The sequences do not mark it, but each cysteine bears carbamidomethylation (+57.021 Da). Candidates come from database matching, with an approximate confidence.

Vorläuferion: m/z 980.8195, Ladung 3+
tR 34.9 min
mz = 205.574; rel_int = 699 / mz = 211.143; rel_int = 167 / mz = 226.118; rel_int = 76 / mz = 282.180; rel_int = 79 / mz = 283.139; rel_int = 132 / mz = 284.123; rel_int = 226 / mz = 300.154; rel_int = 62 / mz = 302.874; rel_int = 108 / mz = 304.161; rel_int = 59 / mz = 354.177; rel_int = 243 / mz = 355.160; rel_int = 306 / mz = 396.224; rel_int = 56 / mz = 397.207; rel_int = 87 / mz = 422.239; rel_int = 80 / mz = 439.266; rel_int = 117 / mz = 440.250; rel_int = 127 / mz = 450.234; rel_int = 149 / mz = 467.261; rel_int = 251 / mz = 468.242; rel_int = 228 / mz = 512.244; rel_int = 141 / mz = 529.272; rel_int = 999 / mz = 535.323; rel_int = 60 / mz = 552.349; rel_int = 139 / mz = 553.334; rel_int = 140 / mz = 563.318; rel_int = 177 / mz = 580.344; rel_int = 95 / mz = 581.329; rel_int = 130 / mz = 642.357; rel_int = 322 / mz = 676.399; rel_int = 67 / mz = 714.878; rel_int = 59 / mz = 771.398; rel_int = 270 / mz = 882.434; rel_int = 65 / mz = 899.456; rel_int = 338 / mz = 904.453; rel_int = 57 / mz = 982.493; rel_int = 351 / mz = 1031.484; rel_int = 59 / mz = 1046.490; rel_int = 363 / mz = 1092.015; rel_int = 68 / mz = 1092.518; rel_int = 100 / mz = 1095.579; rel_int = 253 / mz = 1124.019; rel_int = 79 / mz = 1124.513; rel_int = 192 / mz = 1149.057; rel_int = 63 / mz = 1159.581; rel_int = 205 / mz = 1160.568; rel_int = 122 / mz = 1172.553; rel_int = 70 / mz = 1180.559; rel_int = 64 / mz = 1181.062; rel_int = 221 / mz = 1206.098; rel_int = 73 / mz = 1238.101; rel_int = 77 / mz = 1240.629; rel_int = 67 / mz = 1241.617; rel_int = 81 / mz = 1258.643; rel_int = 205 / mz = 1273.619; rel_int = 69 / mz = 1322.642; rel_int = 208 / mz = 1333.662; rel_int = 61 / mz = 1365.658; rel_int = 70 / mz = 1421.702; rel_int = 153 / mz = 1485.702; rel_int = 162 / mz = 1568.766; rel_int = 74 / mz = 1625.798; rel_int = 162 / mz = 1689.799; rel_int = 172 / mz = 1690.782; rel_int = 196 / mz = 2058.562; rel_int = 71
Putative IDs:
1. LPANALLGEEN(deam)KGFYYLM(ox)QELPQER (highly likely)
2. LPAN(deam)ALLGEENKGFYYLM(ox)QELPQER (less likely)
These differ only in where the modification sits.
Chemical formula: C132H202N32O42S
Calculated mass: 2939.4375 Da
Precursor error: -0.3 ppm
Share of listed intensity explained: 74%
Cleavages seen: 17 of 24
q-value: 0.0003
Source protein: Long-chain specific acyl-CoA dehydrogenase, mitochondrial (Acadl, P51174)
Protein positions: 268-292
Residues whose order the peaks leave open: L1-P2, G8-E9, E10-K12, G13-F14, P22-Q23, E24-R25
Ion assignments (top candidate): 529.272 -> y4, 1046.490 -> y8, 982.493 -> y8-CH4SO, 899.456 -> y7, 642.357 -> y5, 355.160 -> internal PQE, 771.398 -> y6, 1095.579 -> y9-CH4SO, 467.261 -> b5, 354.177 -> internal PANA, 468.242 -> internal QELP, 1181.062 -> y19²⁺, 1322.642 -> y10, 1159.581 -> y9, 1258.643 -> y10-CH4SO, 1124.513 -> y18²⁺, 563.318 -> b6-NH3, 1689.799 -> y13, 211.143 -> b2, 1625.798 -> y13-CH4SO, 1485.702 -> y11, 1421.702 -> y11-CH4SO, 450.234 -> y7²⁺, 512.244 -> y4-NH3, 552.349 -> a6, 283.139 -> internal PAN, 439.266 -> a5, 1092.518 -> y18-CH4SO²⁺, 580.344 -> b6, 282.180 -> b3, 226.118 -> internal PQ, 1568.766 -> y12-CH4SO, 1365.658 -> y23²⁺, 1172.553 -> y19-NH3²⁺, 676.399 -> b7-NH3, 882.434 -> y7-NH3, 1149.057 -> y19-CH4SO²⁺, 300.154 -> internal LGE, 1333.662 -> y23-CH4SO²⁺, 304.161 -> y2, 1031.484 -> y16²⁺, 396.224 -> b4

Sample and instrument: organism=Mus musculus. Heart lysates in RIPA buffer immunoprecipitated with anti-DBT, anti-MCCA or IgG on protein G beads; tryptic peptides analysed label-free by nanoLC C18 on Q Exactive HF, positive ESI, data-dependent acquisition. Digest: trypsin. Fragmentation by HCD.